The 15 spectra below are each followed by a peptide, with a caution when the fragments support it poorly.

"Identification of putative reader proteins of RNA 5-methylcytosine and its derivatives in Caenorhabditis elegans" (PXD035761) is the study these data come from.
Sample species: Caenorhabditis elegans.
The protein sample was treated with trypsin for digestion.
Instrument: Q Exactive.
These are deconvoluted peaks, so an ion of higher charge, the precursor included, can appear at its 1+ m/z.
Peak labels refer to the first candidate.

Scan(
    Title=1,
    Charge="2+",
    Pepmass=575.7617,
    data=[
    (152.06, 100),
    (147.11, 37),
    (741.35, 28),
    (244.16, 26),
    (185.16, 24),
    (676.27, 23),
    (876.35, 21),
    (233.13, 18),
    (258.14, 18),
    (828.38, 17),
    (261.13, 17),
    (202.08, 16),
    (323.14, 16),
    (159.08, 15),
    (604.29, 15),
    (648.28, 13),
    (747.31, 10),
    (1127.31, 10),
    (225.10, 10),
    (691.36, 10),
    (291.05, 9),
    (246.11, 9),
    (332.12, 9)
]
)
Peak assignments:
m/z 147.11: y1 +K
m/z 604.29: y5
m/z 741.35: y6 +H
m/z 828.38: y7 +S
m/z 323.14: b2 +(fo)-FF
m/z 676.27: b5 +SHE
m/z 747.31: b6 +A
m/z 876.35: b7 +E
m/z 258.14: y2-NH3
m/z 648.28: a5
Putative IDs:
1. (fo)-FFSHEAEQK (confidence 80%)

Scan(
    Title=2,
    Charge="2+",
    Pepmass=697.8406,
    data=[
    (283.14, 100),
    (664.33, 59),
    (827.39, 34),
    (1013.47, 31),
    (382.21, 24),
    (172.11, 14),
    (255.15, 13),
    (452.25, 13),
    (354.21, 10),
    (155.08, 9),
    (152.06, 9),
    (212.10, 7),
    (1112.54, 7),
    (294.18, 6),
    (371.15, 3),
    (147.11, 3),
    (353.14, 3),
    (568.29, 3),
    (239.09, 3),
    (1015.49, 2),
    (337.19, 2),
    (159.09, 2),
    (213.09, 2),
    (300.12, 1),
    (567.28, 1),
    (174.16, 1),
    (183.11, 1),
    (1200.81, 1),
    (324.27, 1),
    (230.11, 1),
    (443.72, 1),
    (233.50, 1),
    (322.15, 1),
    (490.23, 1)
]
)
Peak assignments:
m/z 147.11: y1 +K
m/z 294.18: y2 +F
m/z 452.25: y4 +SA
m/z 567.28: y5 +D
m/z 664.33: y6 +P
m/z 827.39: y7 +Y
m/z 1013.47: y8 +W
m/z 1112.54: y9 +V
m/z 155.08: b2 +(+26)-AG
m/z 283.14: b3 +Q
m/z 382.21: b4 +V
m/z 568.29: b5 +W
m/z 255.15: a3
m/z 354.21: a4
m/z 213.09: internal PD
m/z 300.12: internal PDS
m/z 371.15: internal PDSA
m/z 159.09: W immonium
Putative IDs:
1. (+26)-AGQVWYPDSAFK (confidence 90%)
PTMs: an acetaldehyde adduct on the N-terminus
Error: -0.0 ppm

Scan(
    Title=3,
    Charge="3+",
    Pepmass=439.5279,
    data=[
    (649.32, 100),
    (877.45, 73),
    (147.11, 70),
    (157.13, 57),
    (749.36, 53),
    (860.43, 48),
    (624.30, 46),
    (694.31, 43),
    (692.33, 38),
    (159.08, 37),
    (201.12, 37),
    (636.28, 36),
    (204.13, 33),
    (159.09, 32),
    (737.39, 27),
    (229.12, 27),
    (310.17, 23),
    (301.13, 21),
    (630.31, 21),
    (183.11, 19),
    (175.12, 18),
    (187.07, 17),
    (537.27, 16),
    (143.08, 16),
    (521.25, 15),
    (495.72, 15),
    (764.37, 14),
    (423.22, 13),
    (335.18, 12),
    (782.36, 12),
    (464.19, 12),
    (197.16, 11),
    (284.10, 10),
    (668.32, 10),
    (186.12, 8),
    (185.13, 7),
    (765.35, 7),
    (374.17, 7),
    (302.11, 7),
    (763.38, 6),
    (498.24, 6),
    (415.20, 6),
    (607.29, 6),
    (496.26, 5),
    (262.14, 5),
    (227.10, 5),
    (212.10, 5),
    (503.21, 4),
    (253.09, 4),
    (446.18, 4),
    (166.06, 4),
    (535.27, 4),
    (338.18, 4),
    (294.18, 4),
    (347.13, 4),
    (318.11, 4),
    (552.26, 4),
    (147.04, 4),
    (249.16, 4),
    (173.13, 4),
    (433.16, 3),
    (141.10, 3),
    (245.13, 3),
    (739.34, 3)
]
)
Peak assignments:
m/z 147.11: y1 +K
m/z 310.17: y2 +Y
m/z 496.26: y3 +W
m/z 739.34: y5 +N(deam)Q
m/z 495.72: y7 2+ +HN
m/z 464.19: b3 +YYH
m/z 347.13: b5 2+ +NN(deam)
m/z 607.29: y4-NH3
m/z 446.18: b3-H2O
m/z 159.09: W immonium
Putative IDs:
1. YYHNN(deam)QWYK (confidence 90%)
2. YYHN(deam)NQWYK (confidence 5%)
Too few site-determining ions to place the modification firmly.
PTMs: deamidation on N5
Error: -0.2 ppm

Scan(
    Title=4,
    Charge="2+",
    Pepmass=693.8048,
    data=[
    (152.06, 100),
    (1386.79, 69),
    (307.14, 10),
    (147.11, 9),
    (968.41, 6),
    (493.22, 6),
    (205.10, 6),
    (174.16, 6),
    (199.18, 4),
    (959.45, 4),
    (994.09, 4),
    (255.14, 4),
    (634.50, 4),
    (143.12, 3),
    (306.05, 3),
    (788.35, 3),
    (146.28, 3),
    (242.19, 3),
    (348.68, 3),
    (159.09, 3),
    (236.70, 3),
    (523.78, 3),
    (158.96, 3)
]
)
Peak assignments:
m/z 147.11: y1 +K
m/z 307.14: y2 +C(cam)
m/z 493.22: y3 +W
m/z 968.41: y7
m/z 205.10: b2 +FG
m/z 159.09: W immonium
Putative IDs:
1. FGVNNTEMWC(cam)K at M+1 (confidence 99%)
PTMs: carbamidomethylation on C10

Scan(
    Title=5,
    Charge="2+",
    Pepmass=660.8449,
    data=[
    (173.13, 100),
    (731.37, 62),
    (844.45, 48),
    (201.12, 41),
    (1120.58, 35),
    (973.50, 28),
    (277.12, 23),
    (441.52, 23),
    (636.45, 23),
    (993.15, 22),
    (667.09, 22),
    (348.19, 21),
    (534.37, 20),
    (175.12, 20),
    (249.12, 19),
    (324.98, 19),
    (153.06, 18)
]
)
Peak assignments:
m/z 175.12: y1 +R
m/z 731.37: y6
m/z 844.45: y7 +I
m/z 973.50: y8 +E
m/z 1120.58: y9 +F
m/z 201.12: b2 +SI
m/z 348.19: b3 +F
m/z 173.13: a2
m/z 249.12: internal FE-CO
m/z 277.12: internal FE
Putative IDs:
1. SIFEIAQELN(deam)R (confidence 70%)
2. SIFEIAQ(deam)ELNR (confidence 25%)
Too few site-determining ions to place the modification firmly.

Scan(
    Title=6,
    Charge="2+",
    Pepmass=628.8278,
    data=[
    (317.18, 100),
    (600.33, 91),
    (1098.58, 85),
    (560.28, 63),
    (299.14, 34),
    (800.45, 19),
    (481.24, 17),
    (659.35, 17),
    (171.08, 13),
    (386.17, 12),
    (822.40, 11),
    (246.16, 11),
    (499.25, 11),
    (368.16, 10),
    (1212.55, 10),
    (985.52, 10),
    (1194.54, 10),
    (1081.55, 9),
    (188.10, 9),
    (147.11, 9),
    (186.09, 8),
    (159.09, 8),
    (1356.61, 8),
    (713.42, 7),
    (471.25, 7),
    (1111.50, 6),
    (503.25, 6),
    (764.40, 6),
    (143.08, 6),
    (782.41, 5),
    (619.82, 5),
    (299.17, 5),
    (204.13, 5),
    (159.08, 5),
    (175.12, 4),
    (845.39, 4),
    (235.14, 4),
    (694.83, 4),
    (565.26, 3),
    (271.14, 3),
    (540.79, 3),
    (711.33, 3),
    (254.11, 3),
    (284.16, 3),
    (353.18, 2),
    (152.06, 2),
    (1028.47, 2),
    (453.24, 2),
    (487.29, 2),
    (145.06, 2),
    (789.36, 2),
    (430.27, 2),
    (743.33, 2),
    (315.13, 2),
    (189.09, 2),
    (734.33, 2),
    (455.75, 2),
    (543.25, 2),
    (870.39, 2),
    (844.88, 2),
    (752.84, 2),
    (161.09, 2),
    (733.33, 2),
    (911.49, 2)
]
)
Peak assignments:
m/z 147.11: y1 +K
m/z 204.13: y2 +G
m/z 317.18: y3 +P(ox)
m/z 430.27: y4 +L
m/z 487.29: y5 +G
m/z 600.33: y6 +P(ox)
m/z 713.42: y7 +I
m/z 800.45: y8 +S
m/z 985.52: y10 +GQ
m/z 1098.58: y11 +P(ox)
m/z 159.08: b2 +GT
m/z 299.17: y3-H2O
m/z 455.75: y9-H2O 2+
m/z 1081.55: y11-NH3
m/z 540.79: y11-H2O 2+
m/z 254.11: b3-H2O
m/z 619.82: parent-H2O 2+
m/z 143.08: internal P(ox)G-CO
m/z 171.08: internal P(ox)G
m/z 186.09: internal GQ
m/z 284.16: internal IP(ox)G
m/z 299.14: internal P(ox)GQ
m/z 386.17: internal P(ox)GQS
m/z 499.25: internal P(ox)GQSI
Putative IDs:
1. GTP(ox)GQSIP(ox)GLP(ox)GK (confidence 90%)
PTMs: oxidation on P3, oxidation on P8 and oxidation on P11
Error: +0.2 ppm

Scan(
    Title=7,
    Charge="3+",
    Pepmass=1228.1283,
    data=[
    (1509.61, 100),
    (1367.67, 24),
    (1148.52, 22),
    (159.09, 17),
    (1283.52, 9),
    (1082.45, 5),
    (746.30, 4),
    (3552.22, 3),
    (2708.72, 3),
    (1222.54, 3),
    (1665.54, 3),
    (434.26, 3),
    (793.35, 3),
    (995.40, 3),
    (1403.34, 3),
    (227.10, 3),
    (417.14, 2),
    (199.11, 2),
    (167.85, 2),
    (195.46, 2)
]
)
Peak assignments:
m/z 434.26: y4
m/z 793.35: y7 +DED
m/z 1082.45: y10 +SSD
m/z 1283.52: y12 +SN
m/z 1509.61: y14 +PE
m/z 746.30: y14-H2O 2+
m/z 1665.54: b17-H2O
m/z 199.11: internal EP-CO
m/z 227.10: internal EP
m/z 159.09: W immonium
Putative IDs:
1. AAVSDSDSDSDDDDSSNWSSEPESNSSDDEDSVTK at M+1 (confidence 60%)

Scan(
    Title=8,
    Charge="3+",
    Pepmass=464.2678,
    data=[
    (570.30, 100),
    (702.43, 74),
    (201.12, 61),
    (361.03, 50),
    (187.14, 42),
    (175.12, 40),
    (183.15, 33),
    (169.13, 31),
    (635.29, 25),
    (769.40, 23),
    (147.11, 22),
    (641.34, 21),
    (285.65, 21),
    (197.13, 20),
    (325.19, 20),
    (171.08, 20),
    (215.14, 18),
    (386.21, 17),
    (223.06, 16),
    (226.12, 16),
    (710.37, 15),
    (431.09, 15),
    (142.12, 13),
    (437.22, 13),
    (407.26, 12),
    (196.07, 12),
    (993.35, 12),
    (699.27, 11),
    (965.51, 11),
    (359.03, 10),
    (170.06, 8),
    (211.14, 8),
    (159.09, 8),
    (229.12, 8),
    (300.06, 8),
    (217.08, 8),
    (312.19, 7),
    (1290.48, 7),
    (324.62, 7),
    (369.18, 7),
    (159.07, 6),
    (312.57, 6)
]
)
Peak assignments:
m/z 175.12: y1 +R
m/z 386.21: y3 +PN
m/z 570.30: y5 +PS
m/z 285.65: y5 2+
m/z 641.34: y6 +A
m/z 769.40: y7 +Q
m/z 965.51: y9 +PV
m/z 215.14: b2 +IT
m/z 312.19: b3 +P
m/z 369.18: y3-NH3
m/z 197.13: b2-H2O
m/z 407.26: b4-H2O
m/z 187.14: a2
m/z 325.19: internal PVQ
Putative IDs:
1. ITPIPVQAPSPNR at M+1 (confidence 99%)
PTMs: none

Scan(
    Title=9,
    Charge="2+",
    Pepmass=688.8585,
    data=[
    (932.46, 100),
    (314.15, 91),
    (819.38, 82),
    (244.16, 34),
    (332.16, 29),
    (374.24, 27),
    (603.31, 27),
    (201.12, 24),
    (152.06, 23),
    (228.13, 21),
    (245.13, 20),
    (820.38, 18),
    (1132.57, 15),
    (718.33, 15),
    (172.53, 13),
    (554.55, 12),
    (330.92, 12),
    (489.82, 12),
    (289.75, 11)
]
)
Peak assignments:
m/z 374.24: y3 +NIK
m/z 603.31: y5 +NN(deam)
m/z 718.33: y6 +D
m/z 819.38: y7 +T
m/z 932.46: y8 +L
m/z 201.12: b2 +LS
m/z 332.16: b3 +M
m/z 314.15: b3-H2O
m/z 228.13: internal NI
m/z 245.13: internal MI
Putative IDs:
1. LSMILTDNN(deam)NIK (confidence 75%)
2. LSMILTDN(deam)NNIK (confidence 15%)
Too few site-determining ions to place the modification firmly.

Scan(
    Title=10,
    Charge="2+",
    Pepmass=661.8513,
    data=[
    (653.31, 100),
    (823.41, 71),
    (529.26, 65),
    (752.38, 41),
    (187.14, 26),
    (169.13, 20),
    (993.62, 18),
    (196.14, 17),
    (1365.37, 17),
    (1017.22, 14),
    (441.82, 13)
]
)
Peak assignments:
m/z 653.31: y5
m/z 752.38: y6 +V
m/z 823.41: y7 +A
Putative IDs:
1. TGLNLAVPMYSR at M+1 (confidence 90%)
PTMs: none

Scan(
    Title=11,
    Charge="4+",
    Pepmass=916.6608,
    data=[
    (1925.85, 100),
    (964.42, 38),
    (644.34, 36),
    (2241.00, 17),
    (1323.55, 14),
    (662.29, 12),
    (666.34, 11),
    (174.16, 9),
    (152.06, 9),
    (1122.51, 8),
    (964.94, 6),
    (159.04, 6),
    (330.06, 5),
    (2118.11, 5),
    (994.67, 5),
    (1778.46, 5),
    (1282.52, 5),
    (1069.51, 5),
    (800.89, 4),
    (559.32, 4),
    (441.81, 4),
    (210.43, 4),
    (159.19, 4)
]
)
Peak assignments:
m/z 644.34: y6
m/z 1925.85: y17
m/z 2241.00: y20 +TDV
m/z 666.34: b5
m/z 1323.55: b11
m/z 662.29: b11 2+
Putative IDs:
1. FSFQRPQDSDDVTDVPDDMTDHEDLLPEAATR at M+1 (confidence 60%)

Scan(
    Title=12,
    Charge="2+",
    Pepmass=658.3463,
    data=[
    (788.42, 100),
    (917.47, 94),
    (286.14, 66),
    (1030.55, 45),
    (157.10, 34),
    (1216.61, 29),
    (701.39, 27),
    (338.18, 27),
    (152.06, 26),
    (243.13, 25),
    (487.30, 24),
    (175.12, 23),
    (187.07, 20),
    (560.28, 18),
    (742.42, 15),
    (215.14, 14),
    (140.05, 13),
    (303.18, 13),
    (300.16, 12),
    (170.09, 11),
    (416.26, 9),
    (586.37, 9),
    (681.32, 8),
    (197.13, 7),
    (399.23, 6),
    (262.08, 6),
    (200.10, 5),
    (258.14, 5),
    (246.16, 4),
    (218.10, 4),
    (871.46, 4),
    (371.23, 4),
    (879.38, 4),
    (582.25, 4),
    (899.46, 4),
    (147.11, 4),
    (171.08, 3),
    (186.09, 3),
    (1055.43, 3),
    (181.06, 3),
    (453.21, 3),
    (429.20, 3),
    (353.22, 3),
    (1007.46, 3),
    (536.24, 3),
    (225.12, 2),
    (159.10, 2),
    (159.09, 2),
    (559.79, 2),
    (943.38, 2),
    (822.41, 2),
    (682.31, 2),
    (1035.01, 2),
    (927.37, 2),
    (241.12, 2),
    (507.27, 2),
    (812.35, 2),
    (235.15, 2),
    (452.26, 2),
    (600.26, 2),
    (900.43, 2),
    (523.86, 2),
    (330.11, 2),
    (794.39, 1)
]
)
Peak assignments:
m/z 175.12: y1 +R
m/z 303.18: y2 +Q
m/z 416.26: y3 +L
m/z 487.30: y4 +A
m/z 586.37: y5 +V
m/z 701.39: y6 +S(fo)
m/z 788.42: y7 +S
m/z 917.47: y8 +E
m/z 1030.55: y9 +L
m/z 1216.61: y11 +GE
m/z 157.10: b2 +VG
m/z 286.14: b3 +E
m/z 399.23: b4 +L
m/z 900.43: b9
m/z 899.46: y8-H2O
m/z 507.27: y9-NH3 2+
m/z 258.14: a3
m/z 371.23: a4
m/z 187.07: internal GE
m/z 215.14: internal EL-CO
m/z 225.12: internal EL-H2O
m/z 243.13: internal EL
m/z 300.16: internal GEL
m/z 429.20: internal GELE
Putative IDs:
1. VGELESS(fo)VALQR (confidence 90%)
PTMs: formylation on S7
Error: +0.1 ppm

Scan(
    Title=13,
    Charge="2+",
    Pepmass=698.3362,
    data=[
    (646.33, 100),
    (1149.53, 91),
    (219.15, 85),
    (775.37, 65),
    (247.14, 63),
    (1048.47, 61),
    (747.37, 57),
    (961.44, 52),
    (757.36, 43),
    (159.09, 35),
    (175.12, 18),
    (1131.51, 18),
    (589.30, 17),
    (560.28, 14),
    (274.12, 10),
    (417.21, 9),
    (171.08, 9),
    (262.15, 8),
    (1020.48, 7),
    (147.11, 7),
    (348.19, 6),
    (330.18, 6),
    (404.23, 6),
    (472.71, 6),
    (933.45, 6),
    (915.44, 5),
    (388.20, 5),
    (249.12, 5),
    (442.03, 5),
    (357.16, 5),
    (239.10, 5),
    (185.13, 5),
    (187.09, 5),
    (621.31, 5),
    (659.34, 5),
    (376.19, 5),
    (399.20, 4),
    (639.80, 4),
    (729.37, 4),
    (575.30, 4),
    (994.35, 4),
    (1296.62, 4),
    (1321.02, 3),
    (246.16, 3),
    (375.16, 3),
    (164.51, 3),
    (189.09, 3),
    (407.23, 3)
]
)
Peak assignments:
m/z 175.12: y1 +R
m/z 262.15: y2 +S
m/z 404.23: y4 +AA
m/z 589.30: y7 +GGA
m/z 646.33: y8 +G
m/z 775.37: y9 +T(fo)
m/z 961.44: y10 +W
m/z 1048.47: y11 +S
m/z 1149.53: y12 +T
m/z 1296.62: y13 +F
m/z 247.14: b2 +VF
m/z 348.19: b3 +T
m/z 621.31: b5 +SW
m/z 757.36: y9-H2O
m/z 472.71: y10-NH3 2+
m/z 1131.51: y12-H2O
m/z 639.80: y13-H2O 2+
m/z 330.18: b3-H2O
m/z 417.21: b4-H2O
m/z 219.15: a2
m/z 171.08: internal TS-H2O
m/z 189.09: internal TS
m/z 249.12: internal FT
m/z 274.12: internal SW
m/z 357.16: internal TSW-H2O
m/z 375.16: internal TSW
m/z 159.09: W immonium
Putative IDs:
1. VFTSWT(fo)GGGAAASR (confidence 60%)
2. VFTS(fo)WTGGGAAASR (confidence 25%)
Too few site-determining ions to place the modification firmly.

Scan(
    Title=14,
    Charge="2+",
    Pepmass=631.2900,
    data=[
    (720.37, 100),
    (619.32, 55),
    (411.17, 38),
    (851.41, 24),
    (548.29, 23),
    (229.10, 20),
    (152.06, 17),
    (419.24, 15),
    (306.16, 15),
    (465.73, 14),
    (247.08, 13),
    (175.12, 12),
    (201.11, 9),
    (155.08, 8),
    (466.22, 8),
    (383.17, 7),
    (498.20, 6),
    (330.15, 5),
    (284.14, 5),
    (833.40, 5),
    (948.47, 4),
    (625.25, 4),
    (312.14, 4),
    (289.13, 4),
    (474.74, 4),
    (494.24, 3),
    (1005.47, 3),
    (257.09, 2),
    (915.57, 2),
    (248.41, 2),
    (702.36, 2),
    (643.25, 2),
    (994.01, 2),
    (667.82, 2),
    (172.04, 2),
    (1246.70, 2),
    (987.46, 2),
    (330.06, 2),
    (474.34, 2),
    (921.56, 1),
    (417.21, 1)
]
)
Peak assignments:
m/z 175.12: y1 +R
m/z 306.16: y2 +M
m/z 419.24: y3 +I
m/z 548.29: y4 +E
m/z 619.32: y5 +A
m/z 720.37: y6 +T
m/z 851.41: y7 +M
m/z 948.47: y8 +P
m/z 474.74: y8 2+
m/z 257.09: b2 +C(pyrocam)L
m/z 411.17: b4 +GP
m/z 643.25: b6 +MT
m/z 289.13: y2-NH3
m/z 702.36: y6-H2O
m/z 833.40: y7-H2O
m/z 417.21: y7-H2O 2+
m/z 465.73: y8-H2O 2+
m/z 494.24: y9-H2O 2+
m/z 625.25: b6-H2O
m/z 229.10: a2
m/z 383.17: a4
m/z 155.08: internal GP
m/z 312.14: internal PMT-H2O
m/z 330.15: internal PMT
Putative IDs:
1. C(pyrocam)LGPMTAEIMR (confidence 75%)

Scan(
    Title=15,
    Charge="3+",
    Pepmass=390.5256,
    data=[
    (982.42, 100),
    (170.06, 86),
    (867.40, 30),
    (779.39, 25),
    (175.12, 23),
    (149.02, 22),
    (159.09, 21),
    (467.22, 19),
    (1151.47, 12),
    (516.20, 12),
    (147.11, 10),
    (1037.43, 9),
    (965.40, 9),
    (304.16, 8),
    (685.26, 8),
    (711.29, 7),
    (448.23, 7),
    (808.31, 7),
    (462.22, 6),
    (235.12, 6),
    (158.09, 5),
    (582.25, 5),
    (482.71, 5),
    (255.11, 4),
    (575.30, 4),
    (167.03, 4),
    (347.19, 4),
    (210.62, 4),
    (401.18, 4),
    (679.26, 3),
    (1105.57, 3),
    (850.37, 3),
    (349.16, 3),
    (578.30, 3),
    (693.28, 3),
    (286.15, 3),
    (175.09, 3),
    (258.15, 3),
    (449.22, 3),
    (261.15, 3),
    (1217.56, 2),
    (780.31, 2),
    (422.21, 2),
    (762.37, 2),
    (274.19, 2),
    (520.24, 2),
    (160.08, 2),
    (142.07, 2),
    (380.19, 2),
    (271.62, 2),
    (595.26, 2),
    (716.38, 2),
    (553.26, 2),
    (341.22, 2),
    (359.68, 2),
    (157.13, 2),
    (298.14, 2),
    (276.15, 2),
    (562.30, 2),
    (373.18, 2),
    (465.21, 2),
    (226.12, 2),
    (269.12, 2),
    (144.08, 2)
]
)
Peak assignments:
m/z 147.11: y1 +K
m/z 276.15: y2 +E
m/z 347.19: y3 +A
m/z 462.22: y4 +D
m/z 575.30: y5 +I
m/z 235.12: b2 +PH
m/z 349.16: b3 +N
m/z 448.23: b4 +V
m/z 595.26: b5 +M(ox)
m/z 298.14: b5 2+
m/z 258.15: y2-H2O
Putative IDs:
1. PHNVM(ox)IDAEK (confidence 90%)
PTMs: oxidation on M5
Error: +0.3 ppm